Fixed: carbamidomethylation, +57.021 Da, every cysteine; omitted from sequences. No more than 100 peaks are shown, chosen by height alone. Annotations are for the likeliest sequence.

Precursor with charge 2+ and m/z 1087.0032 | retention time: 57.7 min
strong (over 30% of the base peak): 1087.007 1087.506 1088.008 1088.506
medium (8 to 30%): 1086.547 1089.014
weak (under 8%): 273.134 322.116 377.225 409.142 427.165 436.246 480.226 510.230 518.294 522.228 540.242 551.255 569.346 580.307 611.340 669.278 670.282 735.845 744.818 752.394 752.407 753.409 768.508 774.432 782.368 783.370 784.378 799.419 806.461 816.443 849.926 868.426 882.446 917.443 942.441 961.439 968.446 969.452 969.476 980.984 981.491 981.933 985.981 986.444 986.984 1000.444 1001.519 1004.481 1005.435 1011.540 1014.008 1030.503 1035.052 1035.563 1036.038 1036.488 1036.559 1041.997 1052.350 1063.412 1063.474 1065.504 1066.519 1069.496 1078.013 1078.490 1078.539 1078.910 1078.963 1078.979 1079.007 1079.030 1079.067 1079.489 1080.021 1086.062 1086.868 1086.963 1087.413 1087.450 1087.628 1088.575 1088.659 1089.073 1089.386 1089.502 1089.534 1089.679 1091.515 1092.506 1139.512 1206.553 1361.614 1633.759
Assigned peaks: 518.294 -> y4 | 752.394 -> y6 +SF | 1004.481 -> y8 +HD | 1091.515 -> y9 +S | 1633.759 -> y13 | 917.443 -> y15++ +SI | 985.981 -> y16++ +H | 540.242 -> b5 | 669.278 -> b6 +E | 782.368 -> b7 +L | 968.446 -> b8 +W | 322.116 -> b3-H2O | 409.142 -> b4-H2O | 522.228 -> b5-H2O | 1078.490 -> parent-NH3++ | 1087.007 -> parent++ | 670.282 -> b6 isotope | 783.370 -> b7 isotope | 969.452 -> b8 isotope | 1087.506 -> parent++ isotope | 1088.008 -> parent++ 2nd isotope | 1088.506 -> parent++ 3rd isotope
Top candidate: SDHSIELWNSHDSFTLER
Assignment confidence: 99%
Modifications: none; Chemical formula: C94H137N27O33; Monoisotopic mass: 2171.9872 Da; Bond coverage: 10 of 17; Observed mass: 2171.992 Da

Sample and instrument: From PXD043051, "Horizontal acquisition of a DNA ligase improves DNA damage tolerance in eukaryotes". The sample was prepared from Adineta vaga. Sample details: material: whole animal soluble protein extract. Enzyme used for proteolysis: trypsin. Mass spectrometer: timsTOF Pro.